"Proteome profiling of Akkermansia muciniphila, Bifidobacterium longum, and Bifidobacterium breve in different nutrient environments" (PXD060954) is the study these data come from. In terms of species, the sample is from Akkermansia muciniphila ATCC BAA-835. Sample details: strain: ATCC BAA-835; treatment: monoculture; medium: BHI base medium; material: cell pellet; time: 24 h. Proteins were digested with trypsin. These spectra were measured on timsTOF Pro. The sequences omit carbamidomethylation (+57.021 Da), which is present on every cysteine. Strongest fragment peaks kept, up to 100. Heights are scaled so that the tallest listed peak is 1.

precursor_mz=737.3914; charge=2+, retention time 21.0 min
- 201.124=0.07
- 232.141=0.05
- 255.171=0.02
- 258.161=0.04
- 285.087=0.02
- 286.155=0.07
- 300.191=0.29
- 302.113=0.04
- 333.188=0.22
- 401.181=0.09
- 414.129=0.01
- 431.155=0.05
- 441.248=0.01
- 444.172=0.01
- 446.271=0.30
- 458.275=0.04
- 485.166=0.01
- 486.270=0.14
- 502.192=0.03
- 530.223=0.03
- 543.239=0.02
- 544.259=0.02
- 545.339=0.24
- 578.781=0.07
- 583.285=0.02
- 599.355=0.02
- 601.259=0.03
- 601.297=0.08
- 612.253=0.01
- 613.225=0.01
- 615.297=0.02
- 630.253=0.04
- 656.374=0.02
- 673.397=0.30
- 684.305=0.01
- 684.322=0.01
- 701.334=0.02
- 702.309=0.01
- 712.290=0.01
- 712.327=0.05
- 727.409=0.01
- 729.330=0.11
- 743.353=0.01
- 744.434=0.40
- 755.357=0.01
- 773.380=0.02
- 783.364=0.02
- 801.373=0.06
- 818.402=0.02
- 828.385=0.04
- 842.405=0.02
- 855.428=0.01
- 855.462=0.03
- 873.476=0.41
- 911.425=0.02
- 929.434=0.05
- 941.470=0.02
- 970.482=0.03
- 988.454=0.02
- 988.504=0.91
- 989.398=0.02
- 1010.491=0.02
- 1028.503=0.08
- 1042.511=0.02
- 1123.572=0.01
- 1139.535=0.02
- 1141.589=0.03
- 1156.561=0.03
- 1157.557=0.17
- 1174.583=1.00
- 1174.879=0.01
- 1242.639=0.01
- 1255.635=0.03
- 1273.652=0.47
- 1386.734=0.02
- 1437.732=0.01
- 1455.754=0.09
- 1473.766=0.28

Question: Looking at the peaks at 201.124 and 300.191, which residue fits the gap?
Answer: Measured gap 99.067 versus residue mass 99.068: a match to valine (V).

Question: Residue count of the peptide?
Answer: 13 amino acid residues.

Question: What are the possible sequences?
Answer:
  SLVWDEAQVLTGR, 90%

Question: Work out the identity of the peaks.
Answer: 1174.58 = y10, 988.50 = y9, 1273.65 = y11, 873.48 = y8, 744.43 = y7, 446.27 = y4, 673.40 = y6, 300.19 = b3, 1473.77 = p, 545.34 = y5, 333.19 = y3, 1157.56 = y10-NH3, 486.27 = b4, 401.18 = int. VWD, 1028.50 = b9, 601.30 = b5, 286.16 = int. VW, 201.12 = b2, 801.37 = b7, 929.43 = b8, 232.14 = y2, 431.16 = int. WDE, 712.33 = b6-H2O, 458.28 = a4, 302.11 = int. WD, 258.16 = int. VW-CO, 502.19 = int. WDEA, 1141.59 = b10, 530.22 = int. VWDE, 1255.64 = y11-H2O, 855.46 = y8-H2O, 783.36 = b7-H2O, 1010.49 = b9-H2O, 583.29 = b5-H2O, 656.37 = y6-NH3, 911.43 = b8-H2O, 1386.73 = y12, 773.38 = a7, 1242.64 = b11, 444.17 = int. DEAQ, 1123.57 = b10-H2O, 727.41 = y7-NH3

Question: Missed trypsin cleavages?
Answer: None.